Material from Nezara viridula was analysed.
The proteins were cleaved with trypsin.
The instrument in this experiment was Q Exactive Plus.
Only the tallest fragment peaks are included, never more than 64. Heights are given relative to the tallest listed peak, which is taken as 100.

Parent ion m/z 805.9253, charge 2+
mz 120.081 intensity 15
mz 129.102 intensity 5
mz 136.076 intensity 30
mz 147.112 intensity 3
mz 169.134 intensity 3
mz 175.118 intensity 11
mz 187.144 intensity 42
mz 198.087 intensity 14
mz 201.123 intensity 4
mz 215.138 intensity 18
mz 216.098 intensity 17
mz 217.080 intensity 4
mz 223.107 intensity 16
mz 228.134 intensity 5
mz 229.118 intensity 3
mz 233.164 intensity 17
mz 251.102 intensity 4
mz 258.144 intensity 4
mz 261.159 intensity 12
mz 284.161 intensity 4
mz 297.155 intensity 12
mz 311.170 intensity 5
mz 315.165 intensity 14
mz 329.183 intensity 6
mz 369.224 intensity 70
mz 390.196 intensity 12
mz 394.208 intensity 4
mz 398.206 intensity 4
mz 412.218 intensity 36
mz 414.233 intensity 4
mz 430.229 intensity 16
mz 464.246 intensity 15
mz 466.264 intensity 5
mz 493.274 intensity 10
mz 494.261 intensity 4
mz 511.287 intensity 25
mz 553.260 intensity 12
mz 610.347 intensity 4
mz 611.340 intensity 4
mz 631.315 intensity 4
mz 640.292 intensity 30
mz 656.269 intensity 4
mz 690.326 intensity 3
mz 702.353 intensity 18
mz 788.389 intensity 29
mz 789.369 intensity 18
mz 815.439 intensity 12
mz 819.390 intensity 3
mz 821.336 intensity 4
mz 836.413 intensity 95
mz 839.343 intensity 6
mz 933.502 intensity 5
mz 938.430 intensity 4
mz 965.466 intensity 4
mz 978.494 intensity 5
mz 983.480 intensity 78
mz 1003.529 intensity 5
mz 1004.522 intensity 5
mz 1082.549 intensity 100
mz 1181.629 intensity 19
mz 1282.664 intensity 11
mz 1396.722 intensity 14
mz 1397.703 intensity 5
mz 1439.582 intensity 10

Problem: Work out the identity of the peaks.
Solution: y1 at 147.112, y3 at 390.196, y4 at 553.260, y5 at 640.292, y7 at 836.413, y8 at 983.480, y9 at 1082.549, y11 at 1282.664, b2 at 215.138, b3 at 329.183, b4 at 430.229, y1-H2O at 129.102, y2-H2O at 258.144, y7-NH3 at 819.390, y8-H2O at 965.466, b3-H2O at 311.170, b4-H2O at 412.218, b5-H2O at 511.287, b6-NH3 at 611.340, a2 at 187.144, internal-NT-H2O at 198.087, internal-TV at 201.123, internal-NT at 216.098, internal-SY-CO at 223.107, internal-LN at 228.134, internal-SY at 251.102, internal-PVS at 284.161, internal-NTV-H2O at 297.155, internal-NTV at 315.165, internal-NTVV at 414.233, imm. F at 120.081, imm. Y at 136.076

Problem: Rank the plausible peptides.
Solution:
#1 TLNTVVFPVSYNEK [almost certain, 99%]

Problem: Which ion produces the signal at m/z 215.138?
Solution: The ion observed at m/z 215.138 is b2. It represents the first 2 residues (TL), charge 1+.

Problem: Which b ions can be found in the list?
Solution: b2, b3 and b4.

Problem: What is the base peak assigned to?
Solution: m/z 1082.549 corresponds to y9, i.e. the last 9 residues (VFPVSYNEK), charge 1+.

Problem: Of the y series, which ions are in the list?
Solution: y1, y3, y4, y5, y7, y8, y9 and y11.